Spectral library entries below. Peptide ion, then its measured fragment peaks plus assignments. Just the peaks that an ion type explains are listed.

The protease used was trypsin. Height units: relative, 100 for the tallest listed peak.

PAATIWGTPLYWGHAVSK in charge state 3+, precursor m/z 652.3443
136.075	50	imm(Y)
159.091	59	imm(W)
169.097	52	b2
234.145	25	y2
240.134	42	b3
323.172	44	b4-H2O
341.182	38	b4
436.257	27	b5-H2O
454.267	28	b5
598.332	60	y6
780.403	57	b8-H2O
784.409	91	y7
798.416	20	b8
947.473	98	y8
1060.558	30	y9
1157.610	100	y10
1315.677	28	y12
Assignment confidence: high

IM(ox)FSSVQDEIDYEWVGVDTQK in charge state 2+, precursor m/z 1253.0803
120.081	6	imm(F)
129.102	18	y1-H2O
197.128	6	b2-CH4SO
261.127	55	b2
295.111	11	internal M(ox)F
376.220	17	y3
382.144	9	internal M(ox)FS
408.192	21	b3
491.247	36	y4
495.228	11	b4
564.248	9	b5-H2O
590.315	9	y5
647.336	100	y6
663.312	11	b6-H2O
681.326	6	b6
746.406	42	y7
932.484	54	y8
1053.463	8	b9
1061.524	27	y9
1224.593	29	y10
1339.617	42	y11
1452.701	17	y12
1581.744	12	y13
1696.773	16	y14
1807.813	8	y15-NH3
Assignment confidence: high

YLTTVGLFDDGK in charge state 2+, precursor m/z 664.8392
120.081	9	imm(F)
129.101	18	y1-H2O
136.075	100	imm(Y)
147.113	5	y1
201.123	10	internal TV
204.134	18	y2
215.139	4	internal LT
249.160	86	a2
277.155	30	b2
319.161	16	y3
360.193	6	b3-H2O
434.188	20	y4
461.241	9	b4-H2O
581.253	32	y5
694.341	12	y6
733.354	5	y7-H2O
751.362	90	y7
850.430	42	y8
951.478	30	y9
1034.509	6	y10-H2O
1052.526	70	y10
1147.604	4	y11-H2O
1165.609	6	y11
Assignment confidence: high

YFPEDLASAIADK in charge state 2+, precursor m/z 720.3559
120.081	40	imm(F)
136.075	53	imm(Y)
147.112	11	y1
283.146	51	a2
333.175	13	y3
565.285	100	y11²⁺
788.450	15	y8
903.478	40	y9
1032.522	35	y10
1129.573	62	y11
Assignment confidence: high